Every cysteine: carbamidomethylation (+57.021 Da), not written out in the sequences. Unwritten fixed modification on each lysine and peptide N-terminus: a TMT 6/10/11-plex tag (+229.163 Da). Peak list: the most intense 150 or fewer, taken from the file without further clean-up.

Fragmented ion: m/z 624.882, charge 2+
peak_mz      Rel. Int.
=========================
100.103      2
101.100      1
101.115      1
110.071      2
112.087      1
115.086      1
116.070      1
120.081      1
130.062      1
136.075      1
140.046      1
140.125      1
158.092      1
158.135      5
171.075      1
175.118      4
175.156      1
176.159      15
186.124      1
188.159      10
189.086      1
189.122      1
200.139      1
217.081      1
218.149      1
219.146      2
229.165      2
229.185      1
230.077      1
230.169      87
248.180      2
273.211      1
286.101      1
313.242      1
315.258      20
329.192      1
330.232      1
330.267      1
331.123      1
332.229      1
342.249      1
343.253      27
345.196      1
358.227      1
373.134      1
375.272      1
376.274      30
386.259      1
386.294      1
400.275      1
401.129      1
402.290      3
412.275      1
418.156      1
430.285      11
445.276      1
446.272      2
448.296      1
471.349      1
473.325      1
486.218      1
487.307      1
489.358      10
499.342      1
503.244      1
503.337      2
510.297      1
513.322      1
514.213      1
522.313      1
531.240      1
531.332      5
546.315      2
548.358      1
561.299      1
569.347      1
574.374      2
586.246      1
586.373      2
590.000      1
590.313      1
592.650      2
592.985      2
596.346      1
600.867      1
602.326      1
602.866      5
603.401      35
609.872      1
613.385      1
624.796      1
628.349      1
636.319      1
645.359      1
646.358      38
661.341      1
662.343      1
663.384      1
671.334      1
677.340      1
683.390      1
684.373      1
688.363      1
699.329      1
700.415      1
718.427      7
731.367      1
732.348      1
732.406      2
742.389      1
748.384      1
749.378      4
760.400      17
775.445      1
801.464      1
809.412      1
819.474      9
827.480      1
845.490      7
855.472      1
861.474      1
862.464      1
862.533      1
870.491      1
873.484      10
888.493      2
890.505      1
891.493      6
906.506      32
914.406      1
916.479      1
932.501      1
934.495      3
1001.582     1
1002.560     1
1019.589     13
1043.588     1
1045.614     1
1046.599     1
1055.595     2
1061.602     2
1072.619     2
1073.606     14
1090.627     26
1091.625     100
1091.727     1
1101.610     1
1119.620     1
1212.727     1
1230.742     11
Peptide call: LSTDNLK - very high
PTMs: only the fixed ones; Formula: C49[13C]8H99N11[15N]2O17; Share of listed intensity explained: 55%; Bonds covered: 6 of 6; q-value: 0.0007; Protein: Obscurin (obscurin, I2G9D9); Protein positions: 77-83; Measured neutral mass: 1247.749 Da
Peak annotations: intact tag 230.169 | b4+ 646.358 | y3+ 603.401 | y6+ 906.506 | y1+ 376.274 | b1+ 343.253 | a1+ 315.258 | b5+ 760.400 | b2+ 430.285 | b6+ 873.484 | y2+ 489.358 | y5+ 819.474 | y4+ 718.427 | a6+ 845.490 | b3+ 531.332 | a2+ 402.290 | y3-NH3+ 586.373 | a3+ 503.337 | y6-H2O+ 888.493 | a5+ 732.406 | b3-H2O+ 513.322 | int(STDN) 418.156 | b2-H2O+ 412.275 | b4-H2O+ 628.349 | y4-H2O+ 700.415 | y5-H2O+ 801.464 | int(ST-H2O) 171.075 | b5-H2O+ 742.389 | int(TDN) 331.123 | int(ST) 189.086 | y2-H2O+ 471.349 | int(DN) 230.077 | b6-H2O+ 855.472 | int(TD) 217.081

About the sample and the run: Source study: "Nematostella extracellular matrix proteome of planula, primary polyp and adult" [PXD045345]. Organism of origin: Nematostella vectensis. The enzyme used for digestion was trypsin. The spectra were recorded on Q Exactive.